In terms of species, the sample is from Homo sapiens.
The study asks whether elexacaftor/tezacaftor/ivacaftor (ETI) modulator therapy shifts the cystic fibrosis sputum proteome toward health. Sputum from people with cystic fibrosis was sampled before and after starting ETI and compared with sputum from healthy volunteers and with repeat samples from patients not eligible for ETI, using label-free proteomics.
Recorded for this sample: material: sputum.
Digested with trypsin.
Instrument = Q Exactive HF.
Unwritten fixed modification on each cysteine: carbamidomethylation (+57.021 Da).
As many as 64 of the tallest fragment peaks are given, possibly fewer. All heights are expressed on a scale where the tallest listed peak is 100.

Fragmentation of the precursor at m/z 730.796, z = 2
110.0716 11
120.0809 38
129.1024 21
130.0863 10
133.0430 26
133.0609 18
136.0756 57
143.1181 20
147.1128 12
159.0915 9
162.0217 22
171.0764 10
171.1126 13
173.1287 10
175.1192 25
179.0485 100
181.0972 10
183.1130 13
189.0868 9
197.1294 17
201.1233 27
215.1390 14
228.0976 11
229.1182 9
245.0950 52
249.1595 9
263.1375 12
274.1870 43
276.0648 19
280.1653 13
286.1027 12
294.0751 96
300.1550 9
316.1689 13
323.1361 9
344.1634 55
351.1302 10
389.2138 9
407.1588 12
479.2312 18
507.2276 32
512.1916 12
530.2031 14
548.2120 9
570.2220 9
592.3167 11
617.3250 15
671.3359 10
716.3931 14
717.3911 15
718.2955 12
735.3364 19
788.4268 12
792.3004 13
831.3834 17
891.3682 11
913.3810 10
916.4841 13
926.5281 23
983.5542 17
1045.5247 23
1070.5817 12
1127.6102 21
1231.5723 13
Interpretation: STGCAAPM(+15.99)VYLDC
P(correct): 0.95
Modified residues: oxidation on M8
Explained intensity: 41%
Bond coverage: 7 of 12
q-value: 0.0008
Source protein: Mucin-5B (MUC5B, Q9HC84)
Location: 791-803
Neutral mass: 1459.577 Da
Stretches of unproven order: S1-T2, G3-A6, P7-M8
Identified fragments: 133.0430 C(cam) immonium, 136.0756 Y immonium, 171.0764 b2-H2O, 179.0485 y1, 189.0868 b2, 228.0976 b3-H2O, 276.0648 y2-H2O, 294.0751 y2, 344.1634 int. PM(+15.99)V, 407.1588 y3, 507.2276 int. PM(+15.99)VY, 530.2031 b6-H2O, 548.2120 b6, 570.2220 y4, 735.3364 int. PM(+15.99)VYLD, 792.3004 b8, 891.3682 b9, 913.3810 y7